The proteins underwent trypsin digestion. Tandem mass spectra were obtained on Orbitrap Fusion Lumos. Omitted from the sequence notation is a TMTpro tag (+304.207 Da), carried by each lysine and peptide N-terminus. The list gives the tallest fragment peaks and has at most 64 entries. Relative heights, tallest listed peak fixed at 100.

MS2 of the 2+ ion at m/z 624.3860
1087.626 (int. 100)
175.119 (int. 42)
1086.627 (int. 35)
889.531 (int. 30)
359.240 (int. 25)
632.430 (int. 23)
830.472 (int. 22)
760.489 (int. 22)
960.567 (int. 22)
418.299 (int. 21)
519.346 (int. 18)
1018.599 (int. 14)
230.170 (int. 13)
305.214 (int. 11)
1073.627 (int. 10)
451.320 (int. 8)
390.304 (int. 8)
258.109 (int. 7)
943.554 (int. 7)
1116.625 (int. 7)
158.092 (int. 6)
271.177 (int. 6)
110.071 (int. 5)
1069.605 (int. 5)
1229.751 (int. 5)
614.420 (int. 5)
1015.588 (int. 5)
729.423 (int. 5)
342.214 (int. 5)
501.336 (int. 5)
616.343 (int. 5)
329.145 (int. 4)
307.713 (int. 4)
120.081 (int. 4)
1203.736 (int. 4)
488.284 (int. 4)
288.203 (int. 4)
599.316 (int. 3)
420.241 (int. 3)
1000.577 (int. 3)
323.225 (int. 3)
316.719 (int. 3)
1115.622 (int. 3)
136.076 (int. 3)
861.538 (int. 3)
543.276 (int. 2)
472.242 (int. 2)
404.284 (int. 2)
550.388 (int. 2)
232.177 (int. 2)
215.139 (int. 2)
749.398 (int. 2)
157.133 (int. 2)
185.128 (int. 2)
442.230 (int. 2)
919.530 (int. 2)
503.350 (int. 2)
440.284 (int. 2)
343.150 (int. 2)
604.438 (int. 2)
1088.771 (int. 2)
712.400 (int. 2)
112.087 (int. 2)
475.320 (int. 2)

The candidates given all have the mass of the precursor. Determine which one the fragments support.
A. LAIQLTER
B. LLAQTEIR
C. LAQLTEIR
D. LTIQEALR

It is D, LTIQEALR.

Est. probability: 0.99
What each peak is:
112.09 → Imm-R-NH3
157.13 → internal-AL-CO
158.09 → y1-NH3
175.12 → y1
185.13 → internal-AL
215.14 → internal-TI
258.11 → internal-QE
271.18 → y2-NH3
288.20 → y2
305.21 → whole tag
329.15 → internal-QEA
342.21 → y3-NH3
359.24 → y3
390.30 → a1
418.30 → b1
442.23 → internal-IQEA
472.24 → internal-TIQE
488.28 → y4
501.34 → b2-H2O
519.35 → b2
599.32 → y5-NH3
604.44 → a3
614.42 → b3-H2O
616.34 → y5
632.43 → b3
712.40 → y6-NH3
729.42 → y6
760.49 → b4
830.47 → y7
861.54 → a5
889.53 → b5
960.57 → b6